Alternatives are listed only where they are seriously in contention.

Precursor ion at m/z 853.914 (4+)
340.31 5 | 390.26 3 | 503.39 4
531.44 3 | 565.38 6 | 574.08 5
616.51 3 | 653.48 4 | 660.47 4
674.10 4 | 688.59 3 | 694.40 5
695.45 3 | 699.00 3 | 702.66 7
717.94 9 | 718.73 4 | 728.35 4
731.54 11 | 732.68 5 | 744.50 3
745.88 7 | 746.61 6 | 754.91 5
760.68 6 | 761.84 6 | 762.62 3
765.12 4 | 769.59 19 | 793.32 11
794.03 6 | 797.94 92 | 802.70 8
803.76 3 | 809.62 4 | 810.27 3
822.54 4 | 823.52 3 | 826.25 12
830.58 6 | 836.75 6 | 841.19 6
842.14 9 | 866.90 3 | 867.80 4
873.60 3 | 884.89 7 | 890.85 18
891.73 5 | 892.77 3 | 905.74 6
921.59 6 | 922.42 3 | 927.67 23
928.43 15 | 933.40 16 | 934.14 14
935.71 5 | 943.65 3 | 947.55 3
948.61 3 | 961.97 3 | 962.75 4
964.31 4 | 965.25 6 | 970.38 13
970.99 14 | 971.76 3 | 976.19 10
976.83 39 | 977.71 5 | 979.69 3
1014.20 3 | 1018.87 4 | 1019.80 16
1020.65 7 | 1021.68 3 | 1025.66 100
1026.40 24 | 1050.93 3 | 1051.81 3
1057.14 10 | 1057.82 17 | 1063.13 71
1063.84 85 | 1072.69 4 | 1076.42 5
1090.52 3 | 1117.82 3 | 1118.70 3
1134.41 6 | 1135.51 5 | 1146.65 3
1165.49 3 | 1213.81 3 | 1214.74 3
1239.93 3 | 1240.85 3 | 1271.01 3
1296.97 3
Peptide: IIIFEQENFQGHSHELSGPCPNLKETGMEK
How sure: confident, 99%
Next best: n/a
Mods: none
Monoisotopic mass: 3411.6228 Da
Explained intensity: 18%
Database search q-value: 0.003
Protein: Beta-crystallin B2 (Crybb2, P62697)
Location: 19-48
Taxon: Rattus norvegicus
Precursor neutral mass: 3411.627 Da
Order taken from the database: N8-Q10, G11-E15, L16-C20, P21-L23, T26-K30
Fragment annotation: [(340.31, "b3"), (565.38, "y5"), (694.40, "y6"), (695.45, "y6 isotope"), (717.94, "y20^3+"), (744.50, "b6"), (793.32, "y15-H2O^2+"), (802.70, "y15^2+"), (822.54, "y7"), (873.60, "b7"), (890.85, "y24^3+"), (933.40, "y25^3+"), (976.19, "y26^3+"), (1063.13, "y28^3+"), (1146.65, "y10")]

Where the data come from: Source organism: Rattus norvegicus. Peptides were produced with trypsin as the protease. The instrument was LTQ Orbitrap Velos. Fragment m/z values are accurate only to about 0.5.